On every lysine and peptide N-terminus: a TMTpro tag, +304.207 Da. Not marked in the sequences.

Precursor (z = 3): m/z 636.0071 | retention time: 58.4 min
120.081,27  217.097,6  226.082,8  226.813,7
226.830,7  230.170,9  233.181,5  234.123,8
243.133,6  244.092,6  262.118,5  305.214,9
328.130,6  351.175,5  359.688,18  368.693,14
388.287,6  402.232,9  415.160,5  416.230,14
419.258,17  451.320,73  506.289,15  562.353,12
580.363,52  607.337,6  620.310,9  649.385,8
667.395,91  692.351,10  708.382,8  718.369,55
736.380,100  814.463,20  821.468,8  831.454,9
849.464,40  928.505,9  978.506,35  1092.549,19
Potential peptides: {"NSETLENFSEK": "99%"}
Formula: C70[13C]14H134N16[15N]4O29 | Mass error: +0.9 ppm | Explained intensity: 85% | Cleavages seen: 9 of 10 | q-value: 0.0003 | Neutral mass: 1904.999 Da
Matched peaks:
immonium F	120.081
internal EN-H2O	226.082
internal NF-CO	234.123
internal LE	243.133
internal EN	244.092
internal NF	262.118
tag ion	305.214
b_1+	419.258
y_1+	451.320
b_2+	506.289
y_2-H2O+	562.353
y_2+	580.363
a_3+	607.337
y_3-H2O+	649.385
y_3+	667.395
y_9-NH3++	692.351
a_4+	708.382
b_4-H2O+	718.369
b_4+	736.380
y_4+	814.463
a_5+	821.468
b_5-H2O+	831.454
b_5+	849.464
y_5+	928.505
b_6+	978.506
b_7+	1092.549

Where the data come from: Digestion enzyme: trypsin. Tandem mass spectra were obtained on Orbitrap Fusion Lumos.